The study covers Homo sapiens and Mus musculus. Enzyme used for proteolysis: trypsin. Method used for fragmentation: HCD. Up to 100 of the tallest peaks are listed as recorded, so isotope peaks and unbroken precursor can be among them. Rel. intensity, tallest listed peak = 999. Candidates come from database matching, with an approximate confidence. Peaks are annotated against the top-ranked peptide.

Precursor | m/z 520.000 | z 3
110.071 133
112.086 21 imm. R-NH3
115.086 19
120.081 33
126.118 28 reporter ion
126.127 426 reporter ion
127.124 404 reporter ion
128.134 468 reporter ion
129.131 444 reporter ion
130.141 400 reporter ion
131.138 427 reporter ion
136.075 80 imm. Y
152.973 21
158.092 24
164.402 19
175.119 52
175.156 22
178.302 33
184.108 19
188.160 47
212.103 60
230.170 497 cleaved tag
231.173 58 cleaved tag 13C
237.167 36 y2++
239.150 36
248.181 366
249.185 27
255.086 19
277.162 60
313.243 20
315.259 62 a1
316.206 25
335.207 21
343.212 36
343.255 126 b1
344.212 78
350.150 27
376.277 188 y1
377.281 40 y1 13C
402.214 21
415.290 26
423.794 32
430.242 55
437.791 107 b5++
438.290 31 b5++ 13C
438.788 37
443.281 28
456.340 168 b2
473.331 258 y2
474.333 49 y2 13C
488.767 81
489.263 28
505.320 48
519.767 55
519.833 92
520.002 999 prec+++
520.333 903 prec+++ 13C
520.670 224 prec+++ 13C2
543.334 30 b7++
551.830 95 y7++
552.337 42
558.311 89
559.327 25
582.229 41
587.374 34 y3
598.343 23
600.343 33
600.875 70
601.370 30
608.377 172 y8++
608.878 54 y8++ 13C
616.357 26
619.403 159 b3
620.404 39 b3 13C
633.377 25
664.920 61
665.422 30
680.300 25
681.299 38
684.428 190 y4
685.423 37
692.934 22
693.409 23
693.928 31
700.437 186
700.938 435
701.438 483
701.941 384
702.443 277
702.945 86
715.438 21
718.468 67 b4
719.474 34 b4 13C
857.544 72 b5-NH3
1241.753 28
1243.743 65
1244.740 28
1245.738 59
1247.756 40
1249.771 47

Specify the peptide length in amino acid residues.
9 residues in total.

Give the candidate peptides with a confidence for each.
[TMT6plex]-LIYVRPNPK[TMT6plex] (99%)